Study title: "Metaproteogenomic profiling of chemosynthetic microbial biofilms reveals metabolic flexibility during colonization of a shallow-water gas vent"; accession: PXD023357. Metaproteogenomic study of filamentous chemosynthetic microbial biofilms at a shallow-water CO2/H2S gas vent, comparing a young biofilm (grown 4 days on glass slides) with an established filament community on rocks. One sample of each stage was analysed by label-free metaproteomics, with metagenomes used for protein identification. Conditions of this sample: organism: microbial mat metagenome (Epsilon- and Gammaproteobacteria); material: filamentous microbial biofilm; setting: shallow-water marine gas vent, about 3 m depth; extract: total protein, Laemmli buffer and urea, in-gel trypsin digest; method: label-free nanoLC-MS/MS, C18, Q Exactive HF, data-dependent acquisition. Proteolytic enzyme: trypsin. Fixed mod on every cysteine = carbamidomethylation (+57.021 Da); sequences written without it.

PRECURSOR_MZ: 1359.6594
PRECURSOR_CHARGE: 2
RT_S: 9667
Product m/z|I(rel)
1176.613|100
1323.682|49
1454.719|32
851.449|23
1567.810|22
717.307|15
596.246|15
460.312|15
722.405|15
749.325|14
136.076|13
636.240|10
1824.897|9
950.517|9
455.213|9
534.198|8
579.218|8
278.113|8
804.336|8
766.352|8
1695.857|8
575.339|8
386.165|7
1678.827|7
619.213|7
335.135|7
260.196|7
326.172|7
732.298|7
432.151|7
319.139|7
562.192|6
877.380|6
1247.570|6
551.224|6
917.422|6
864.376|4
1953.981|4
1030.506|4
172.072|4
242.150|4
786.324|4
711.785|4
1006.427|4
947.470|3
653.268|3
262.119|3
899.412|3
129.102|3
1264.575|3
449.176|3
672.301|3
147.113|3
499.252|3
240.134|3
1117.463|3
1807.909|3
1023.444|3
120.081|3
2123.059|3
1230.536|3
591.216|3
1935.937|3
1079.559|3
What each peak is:
m/z 147.11: y1
m/z 260.20: y2
m/z 460.31: y4
m/z 575.34: y5
m/z 722.41: y6
m/z 851.45: y7
m/z 950.52: y8
m/z 1079.56: y9
m/z 1176.61: y10
m/z 1323.68: y11
m/z 1454.72: y12
m/z 1567.81: y13
m/z 1695.86: y14
m/z 1824.90: y15
m/z 2123.06: y18
m/z 172.07: b2
m/z 335.14: b3
m/z 449.18: b4
m/z 596.25: b5
m/z 653.27: b6
m/z 766.35: b7
m/z 1023.44: b9
m/z 129.10: y1-H2O
m/z 1678.83: y14-NH3
m/z 1935.94: y16-NH3
m/z 432.15: b4-NH3
m/z 579.22: b5-NH3
m/z 636.24: b6-NH3
m/z 749.33: b7-NH3
m/z 877.38: b8-NH3
m/z 1006.43: b9-NH3
m/z 1247.57: b11-NH3
m/z 242.15: internal-LQ
m/z 262.12: internal-NF
m/z 278.11: internal-NY
m/z 319.14: internal-NFG
m/z 326.17: internal-PEV
m/z 386.17: internal-QEQ
m/z 455.21: internal-PEVE
m/z 499.25: internal-LQEQ
m/z 717.31: internal-PEVEFD
m/z 120.08: imm. F
m/z 136.08: imm. Y
Likeliest peptide: GNYNFGLQEQLMFPEVEFDSIIK
Probability: 99%
Other possibilities: none
Molecular formula: C125H184N28O38S; Mass error: -0.2 ppm; Explained intensity: 84%; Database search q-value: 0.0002; Precursor neutral mass: 2717.304 Da; Order not shown by the fragments: G1-N2, S20-I21